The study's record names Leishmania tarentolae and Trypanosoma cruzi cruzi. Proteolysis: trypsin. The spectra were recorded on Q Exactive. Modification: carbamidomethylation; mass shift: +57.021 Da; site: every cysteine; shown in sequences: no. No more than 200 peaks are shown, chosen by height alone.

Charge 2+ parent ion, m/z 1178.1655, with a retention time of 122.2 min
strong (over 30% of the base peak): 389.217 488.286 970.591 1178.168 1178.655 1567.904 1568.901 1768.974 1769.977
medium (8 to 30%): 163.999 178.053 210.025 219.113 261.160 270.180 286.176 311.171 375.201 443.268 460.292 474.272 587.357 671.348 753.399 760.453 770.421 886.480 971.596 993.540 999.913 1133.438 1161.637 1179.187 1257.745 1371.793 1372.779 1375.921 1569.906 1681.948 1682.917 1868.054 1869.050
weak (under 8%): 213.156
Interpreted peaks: 219.113 (b2), 261.160 (int(FI)), 270.180 (int(IGV)), 286.176 (int(VVS)), 311.171 (int(NPV)), 389.217 (b4), 460.292 (a5), 488.286 (b5), 587.357 (b6), 760.453 (y7), 770.421 (b8-H2O), 970.591 (y9), 971.596 (y9+i), 1178.168 (prec^2), 1257.745 (y12), 1371.793 (y13), 1567.904 (y15), 1568.901 (y15+i), 1569.906 (y15+2i), 1681.948 (y16), 1768.974 (y17), 1769.977 (y17+i), 1868.054 (y18), 1869.050 (y18+i)
Proposed sequence: AFIGVVSNPVNSTVPIAAETLKK
Confidence: 0.90
Modified residues: none
Formula: C107H179N27O32
Calculated monoisotopic mass: 2354.3209 Da
Cleavages seen: 10 of 22
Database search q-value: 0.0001
Precursor neutral mass: 2354.316 Da